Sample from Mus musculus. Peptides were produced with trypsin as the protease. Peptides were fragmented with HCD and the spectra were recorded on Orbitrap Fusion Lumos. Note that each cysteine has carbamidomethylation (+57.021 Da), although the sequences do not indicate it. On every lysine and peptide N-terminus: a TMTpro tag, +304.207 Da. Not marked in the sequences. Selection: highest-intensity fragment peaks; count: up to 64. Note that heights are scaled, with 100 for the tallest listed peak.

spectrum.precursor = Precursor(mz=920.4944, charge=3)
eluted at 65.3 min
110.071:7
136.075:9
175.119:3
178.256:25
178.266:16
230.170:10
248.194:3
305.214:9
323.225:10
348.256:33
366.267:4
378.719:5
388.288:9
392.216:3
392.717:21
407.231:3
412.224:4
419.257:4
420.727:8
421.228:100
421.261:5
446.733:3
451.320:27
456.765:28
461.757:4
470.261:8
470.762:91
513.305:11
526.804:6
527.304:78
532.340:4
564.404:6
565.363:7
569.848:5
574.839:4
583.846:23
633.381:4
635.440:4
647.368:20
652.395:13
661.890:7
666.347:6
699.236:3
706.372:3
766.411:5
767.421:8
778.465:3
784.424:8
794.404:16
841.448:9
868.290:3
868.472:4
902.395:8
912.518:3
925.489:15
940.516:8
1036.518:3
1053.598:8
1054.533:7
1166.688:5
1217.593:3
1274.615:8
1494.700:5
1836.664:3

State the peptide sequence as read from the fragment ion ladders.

Since the precursor at m/z 920.4944 has charge 3+, its neutral mass is 2758.461 Da.

Start at 19.018 (water plus a proton) and follow the y series from the C-terminus:
y1 451.320: +432.302 = K(+304.21)
y2 565.363: +114.043 = N
y3 652.395: +87.032 = S
y4 767.421: +115.026 = D
y5 868.472: +101.051 = T
y6 925.489: +57.017 = G
y7 1054.533: +129.044 = E
y8 1217.593: +163.060 = Y
y9 1274.615: +57.022 = G
y11 1494.700: +220.085 = a gap that could be G + Y
Gap from the last y ion to MH+: 1264.77 = residues left unassigned

b-ion series, N-terminus onward, starting at 1.007 (a proton):
b1 419.257: +418.250 = N with the terminal +304.21
b2 532.340: +113.083 = L/I
b3 647.368: +115.028 = D
b4 784.424: +137.056 = H
b5 841.448: +57.024 = G
b6 940.516: +99.068 = V
b7 1053.598: +113.082 = L/I
b8 1166.688: +113.090 = L/I

b 1166.688 plus y 1494.700 differs from the neutral mass plus two protons by 99.09 = V

So far the sequence reads NLDHGVLLV[220.085 Da]GYEGTDSNK, with masses in place of the unread parts. L = Leu or Ile.

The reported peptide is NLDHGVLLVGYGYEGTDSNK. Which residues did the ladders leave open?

Gap 220.085 -> GY (220.085)
Its calculated mass is 2758.442 Da, and the precursor gives 2758.461.

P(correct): 0.90
Peak identities: y1+ 451.320 | y2+ 565.363 | y3+ 652.395 | y4+ 767.421 | y5+ 868.472 | y6+ 925.489 | y7+ 1054.533 | y8+ 1217.593 | y9+ 1274.615 | y11+ 1494.700 | b1+ 419.257 | b2+ 532.340 | b3+ 647.368 | b4+ 784.424 | b4++ 392.717 | b5+ 841.448 | b5++ 421.228 | b6+ 940.516 | b6++ 470.762 | b7+ 1053.598 | b7++ 527.304 | b8+ 1166.688 | b8++ 583.846 | b9++ 633.381 | b10++ 661.890 | y7-H2O+ 1036.518 | b4-H2O+ 766.411 | b5-H2O++ 412.224 | b6-H2O++ 461.757 | b8-H2O++ 574.839 | a6+ 912.518 | immonium H 110.071 | immonium Y 136.075 | tag ion 305.214